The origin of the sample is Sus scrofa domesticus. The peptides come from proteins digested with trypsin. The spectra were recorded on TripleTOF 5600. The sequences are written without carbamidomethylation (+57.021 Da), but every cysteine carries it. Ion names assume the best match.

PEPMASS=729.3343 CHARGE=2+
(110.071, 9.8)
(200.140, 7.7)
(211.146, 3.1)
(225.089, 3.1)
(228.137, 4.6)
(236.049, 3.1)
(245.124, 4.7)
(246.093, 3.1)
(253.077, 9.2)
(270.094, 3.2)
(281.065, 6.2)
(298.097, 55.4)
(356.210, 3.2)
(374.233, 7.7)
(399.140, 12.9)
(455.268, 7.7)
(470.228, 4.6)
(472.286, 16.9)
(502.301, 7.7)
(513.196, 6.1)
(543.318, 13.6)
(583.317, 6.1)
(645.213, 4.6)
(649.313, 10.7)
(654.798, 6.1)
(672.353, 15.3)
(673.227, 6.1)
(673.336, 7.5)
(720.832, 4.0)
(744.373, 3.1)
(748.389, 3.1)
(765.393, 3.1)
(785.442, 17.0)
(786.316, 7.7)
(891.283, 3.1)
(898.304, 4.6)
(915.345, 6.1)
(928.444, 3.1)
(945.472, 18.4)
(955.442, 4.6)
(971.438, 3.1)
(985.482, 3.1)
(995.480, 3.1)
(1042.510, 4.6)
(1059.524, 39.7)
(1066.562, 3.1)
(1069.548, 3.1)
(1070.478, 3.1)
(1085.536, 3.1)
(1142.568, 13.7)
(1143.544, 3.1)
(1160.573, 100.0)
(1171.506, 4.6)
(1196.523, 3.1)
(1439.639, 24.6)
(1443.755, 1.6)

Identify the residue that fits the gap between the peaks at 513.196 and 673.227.
The two peaks differ by 160.031; this matches cysteine (C) with carbamidomethylation, residue mass 160.031.

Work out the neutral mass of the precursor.
The calculation (m/z − 1.00728) × 2 returns 1456.654 Da.

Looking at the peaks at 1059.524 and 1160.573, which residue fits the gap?
A residue mass of 101.048, that of threonine (T), matches the observed gap of 101.049.

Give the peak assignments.
472.286 = y4; 543.318 = y5 +A; 785.442 = y7 +LE; 945.472 = y8 +C; 1059.524 = y9 +N; 1160.573 = y10 +T; 649.313 = y11++ +H; 298.097 = b2 +CH; 399.140 = b3 +T; 513.196 = b4 +N; 673.227 = b5 +C; 786.316 = b6 +L; 915.345 = b7 +E; 1196.523 = b10 +APL; 245.124 = y2-NH3; 455.268 = y4-NH3; 928.444 = y8-NH3; 1042.510 = y9-NH3; 1142.568 = y10-H2O; 1143.544 = y10-NH3; 898.304 = b7-NH3; 720.832 = p-NH3++; 211.146 = PL internal; 110.071 = imm H

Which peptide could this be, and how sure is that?
CHTNCLEAPLSR
Confidence in the match: almost certain
Other contenders: none found

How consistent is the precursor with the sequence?
We calculate m/z 729.3348, so the error is -0.7 ppm.

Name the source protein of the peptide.
SSD domain-containing protein (A0A8D0Z467), residues 85 to 96; number of other genes with the same peptide: 8.